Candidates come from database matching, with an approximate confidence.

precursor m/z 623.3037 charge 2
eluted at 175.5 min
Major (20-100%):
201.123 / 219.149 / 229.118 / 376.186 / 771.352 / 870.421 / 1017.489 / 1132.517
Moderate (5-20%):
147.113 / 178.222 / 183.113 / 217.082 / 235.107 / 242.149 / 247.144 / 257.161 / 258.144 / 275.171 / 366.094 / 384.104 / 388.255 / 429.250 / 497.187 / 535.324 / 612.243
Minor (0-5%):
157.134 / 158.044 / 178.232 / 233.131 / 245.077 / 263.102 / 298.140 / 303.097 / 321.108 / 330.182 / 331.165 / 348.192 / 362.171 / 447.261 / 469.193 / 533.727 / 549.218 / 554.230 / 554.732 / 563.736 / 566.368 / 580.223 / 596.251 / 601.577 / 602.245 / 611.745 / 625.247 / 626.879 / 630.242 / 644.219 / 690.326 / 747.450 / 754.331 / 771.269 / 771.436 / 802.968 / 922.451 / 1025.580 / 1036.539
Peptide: LDFVC[+45.9877]SFLQK
How sure: 0.99
Modifications: methylthio (MMTS) blocking on C5 | Calculated mass: 1244.5934 Da | Error: -0.4 ppm | Cleavages seen: 8 of 9 | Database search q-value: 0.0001 | Protein: Nuclear mitotic apparatus protein 1 (Numa1, E9Q7G0) | Location: 61-70 | Precursor neutral mass: 1244.593 Da | Order not fixed by the main ion series: C5-S6
Peak identities: 147.113 y1 | 275.171 y2 | 388.255 y3 | 535.324 y4 | 771.352 y6 | 870.421 y7 | 1017.489 y8 | 1132.517 y9 | 229.118 b2 | 376.186 b3 | 257.161 y2-H2O | 258.144 y2-NH3 | 754.331 y6-NH3 | 201.123 a2 | 348.192 a3 | 219.149 FV-CO internal | 235.107 SF internal | 242.149 LQ internal | 247.144 FV internal | 263.102 DF internal | 362.171 DFV internal | 366.094 C[+45.9877]SF-H2O internal | 384.104 C[+45.9877]SF internal | 497.187 C[+45.9877]SFL internal

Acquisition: Sampled organism(s): Mus musculus. Protein digestion was performed with trypsin. The spectra were recorded with HCD fragmentation.